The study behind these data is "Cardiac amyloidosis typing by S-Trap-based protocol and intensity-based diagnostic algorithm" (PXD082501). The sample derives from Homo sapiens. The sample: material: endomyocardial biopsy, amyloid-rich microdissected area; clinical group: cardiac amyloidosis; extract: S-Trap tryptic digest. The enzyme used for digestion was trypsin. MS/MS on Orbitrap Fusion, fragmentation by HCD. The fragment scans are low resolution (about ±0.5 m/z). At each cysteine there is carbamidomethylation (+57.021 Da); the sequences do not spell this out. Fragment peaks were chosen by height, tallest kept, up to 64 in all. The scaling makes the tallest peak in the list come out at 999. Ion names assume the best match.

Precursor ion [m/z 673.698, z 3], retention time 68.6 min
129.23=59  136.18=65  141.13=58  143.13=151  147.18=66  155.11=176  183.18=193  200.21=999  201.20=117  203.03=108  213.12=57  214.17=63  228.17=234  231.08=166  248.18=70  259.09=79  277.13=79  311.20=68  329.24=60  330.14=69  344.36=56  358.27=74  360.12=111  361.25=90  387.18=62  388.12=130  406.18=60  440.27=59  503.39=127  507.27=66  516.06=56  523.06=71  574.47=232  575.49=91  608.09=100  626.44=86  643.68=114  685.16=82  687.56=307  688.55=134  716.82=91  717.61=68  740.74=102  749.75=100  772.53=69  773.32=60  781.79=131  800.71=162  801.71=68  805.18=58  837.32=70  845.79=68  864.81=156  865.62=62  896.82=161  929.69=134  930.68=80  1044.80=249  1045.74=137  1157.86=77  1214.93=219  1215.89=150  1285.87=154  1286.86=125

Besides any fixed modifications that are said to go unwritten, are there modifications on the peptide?
Yes, record oxidation on M6 and methylation on K15.

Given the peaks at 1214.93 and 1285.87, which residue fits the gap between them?
The observed gap, 70.94, agrees with the residue mass of alanine (A), 71.04.

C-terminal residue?
Lysine, i.e. K.

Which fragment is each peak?
129.23 (y1-18), 147.18 (y1), 200.21 (a2), 228.17 (b2), 248.18 (y2), 311.20 (b3-18), 329.24 (b3), 440.27 (b4-18), 503.39 (y4), 523.06 (y9^2+), 574.47 (y5), 575.49 (y5 isotope), 608.09 (y11^2+), 643.68 (y12^2+), 687.56 (y6), 688.55 (y6 isotope), 716.82 (y13^2+), 772.53 (y14-18^2+), 781.79 (y14^2+), 800.71 (y7), 801.71 (y7 isotope), 896.82 (y16^2+), 929.69 (y8), 930.68 (y8 isotope), 1044.80 (y9), 1045.74 (y9 isotope), 1157.86 (y10), 1214.93 (y11), 1215.89 (y11 isotope), 1285.87 (y12), 1286.86 (y12 isotope)

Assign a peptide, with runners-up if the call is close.
1) NLTEEM(+15.99)AGLDEIIAK(+14.02)LTK: fairly confident, 90%

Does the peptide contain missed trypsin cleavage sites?
Zero.

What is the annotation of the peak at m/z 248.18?
m/z 248.18, ion y2, the last 2 residues (TK), charge 1+.